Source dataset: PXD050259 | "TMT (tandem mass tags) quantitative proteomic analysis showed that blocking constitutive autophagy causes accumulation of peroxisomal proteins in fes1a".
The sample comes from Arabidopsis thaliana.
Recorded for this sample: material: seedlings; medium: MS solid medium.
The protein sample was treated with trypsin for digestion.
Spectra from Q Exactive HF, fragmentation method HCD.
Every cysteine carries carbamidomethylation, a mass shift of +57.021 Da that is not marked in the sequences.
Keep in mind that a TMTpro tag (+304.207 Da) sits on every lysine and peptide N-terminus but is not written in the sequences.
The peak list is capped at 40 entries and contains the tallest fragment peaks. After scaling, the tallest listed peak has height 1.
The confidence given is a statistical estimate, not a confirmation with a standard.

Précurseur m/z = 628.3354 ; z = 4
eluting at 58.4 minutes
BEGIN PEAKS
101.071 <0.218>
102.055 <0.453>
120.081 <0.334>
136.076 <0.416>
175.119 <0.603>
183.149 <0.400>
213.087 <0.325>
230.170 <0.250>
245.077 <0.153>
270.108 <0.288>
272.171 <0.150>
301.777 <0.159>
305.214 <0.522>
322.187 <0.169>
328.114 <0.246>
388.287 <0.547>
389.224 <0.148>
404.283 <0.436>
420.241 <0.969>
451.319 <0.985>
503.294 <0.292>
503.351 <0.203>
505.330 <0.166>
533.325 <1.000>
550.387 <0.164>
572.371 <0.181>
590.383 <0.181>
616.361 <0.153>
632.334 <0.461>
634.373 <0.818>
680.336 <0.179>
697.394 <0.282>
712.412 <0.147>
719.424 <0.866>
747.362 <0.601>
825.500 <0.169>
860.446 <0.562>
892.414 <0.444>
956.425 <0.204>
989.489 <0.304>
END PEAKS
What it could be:
  DITPDDKQELDESLQR [high]
Theoretical neutral mass: 2509.3157 Da | Error: -1.3 ppm | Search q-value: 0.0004 | Observed mass: 2509.312 Da | Order not shown by the fragments: P4-K7, S13-Q15
Peak labels:
imm(Q) 101.071
imm(E) 102.055
y1 175.119
PD internal 213.087
DE internal 245.077
tag ion 305.214
PDD internal 328.114
b1 420.241
y4 503.294
a2 505.330
b2 533.325
b3-H2O 616.361
y5 632.334
b3 634.373
b7^2+ 697.394
y6 747.362
y7 860.446
y8 989.489